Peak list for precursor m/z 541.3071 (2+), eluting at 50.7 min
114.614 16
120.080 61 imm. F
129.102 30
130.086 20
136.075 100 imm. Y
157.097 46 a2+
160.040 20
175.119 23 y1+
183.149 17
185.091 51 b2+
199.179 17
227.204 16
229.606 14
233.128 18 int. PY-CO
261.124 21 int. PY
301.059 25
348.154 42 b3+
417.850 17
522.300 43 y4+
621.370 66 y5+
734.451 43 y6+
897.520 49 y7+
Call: SPYLVLFSR, 99%
Formula: C52H80N12O13; Calculated mass: 1080.5968 Da; Intensity explained: 74%; Bond coverage: 5 of 8; Measured neutral mass: 1080.600 Da; Residues the ladder does not order: S1-P2, L6-S8

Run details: Protein cleavage by trypsin. Precursors were fragmented using HCD; instrument: Q Exactive.